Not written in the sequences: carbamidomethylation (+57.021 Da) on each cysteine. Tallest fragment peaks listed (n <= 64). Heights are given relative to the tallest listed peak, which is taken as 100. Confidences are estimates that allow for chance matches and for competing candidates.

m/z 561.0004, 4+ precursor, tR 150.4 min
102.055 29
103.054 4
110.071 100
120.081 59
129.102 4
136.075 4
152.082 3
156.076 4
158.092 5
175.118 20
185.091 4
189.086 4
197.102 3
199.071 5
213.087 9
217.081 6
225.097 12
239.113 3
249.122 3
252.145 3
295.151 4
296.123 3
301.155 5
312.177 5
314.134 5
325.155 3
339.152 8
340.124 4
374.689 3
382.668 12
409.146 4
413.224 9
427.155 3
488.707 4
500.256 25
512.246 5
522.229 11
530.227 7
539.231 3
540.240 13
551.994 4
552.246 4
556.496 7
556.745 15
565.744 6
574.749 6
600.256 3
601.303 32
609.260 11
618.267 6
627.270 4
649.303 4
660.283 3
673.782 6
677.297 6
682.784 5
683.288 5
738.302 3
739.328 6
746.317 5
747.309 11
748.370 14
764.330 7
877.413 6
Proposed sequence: HSDSLHSPDTASEEFTSTHR (prob. 99%)
Modified residues: none; Monoisotopic mass: 2239.9730 Da; Error: -0.2 ppm; Cleavages seen: 17 of 19; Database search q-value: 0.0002; Protein match: Bm11058 (Bm11058, A0A0K0IQH3); Protein positions: 188-207
Assigned peaks:
* 110.071 = imm H
* 120.081 = imm F
* 601.303 = y(5)+
* 102.055 = imm E
* 500.256 = y(4)+
* 175.118 = y(1)+
* 556.745 = precursor-NH3++++
* 748.370 = y(6)+
* 540.240 = b(5)+
* 382.668 = b(7)++
* 225.097 = b(2)+
* 609.260 = b(12)-H2O++
* 522.229 = y(14)+++
* 747.309 = b(14)++
* 213.087 = PD internal
* 413.224 = y(3)+
* 339.152 = b(6)++
* 556.496 = precursor-H2O++++
* 764.330 = b(7)+
* 530.227 = b(10)-H2O++
* 574.749 = b(11)++
* 565.744 = b(11)-H2O++
* 618.267 = b(12)++
* 877.413 = y(7)+
* 677.297 = b(6)+
* 673.782 = b(13)-H2O++
* 217.081 = DT internal
* 739.328 = y(13)++
* 301.155 = y(5)++
* 312.177 = y(2)+
* 683.288 = b(13)++ isotope
* 682.784 = b(13)++
* 512.246 = a(5)+
* 158.092 = y(1)-NH3+
* 199.071 = DT-H2O internal
* 746.317 = b(7)-H2O+
* 314.134 = PDT internal
* 409.146 = b(4)-H2O+
* 488.707 = b(9)++
* 185.091 = SP internal
* 295.151 = y(2)-NH3+
* 649.303 = a(6)+
* 189.086 = TS internal
* 340.124 = b(3)+
* 249.122 = FT internal
* 374.689 = y(6)++
* 539.231 = b(10)++
* 296.123 = PDT-H2O internal
* 239.113 = TH internal
* 427.155 = b(4)+
* 738.302 = b(14)-H2O++
* 197.102 = a(2)+

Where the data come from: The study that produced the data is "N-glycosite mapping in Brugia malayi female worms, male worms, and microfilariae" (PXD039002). The origin of the sample is Brugia malayi. Experimental condition: material: whole worms; time: adult male; treatment: PNGase F deglycosylation in 18O water; extract: total tryptic peptides (no enrichment). Protease used: trypsin. The instrument was Q Exactive.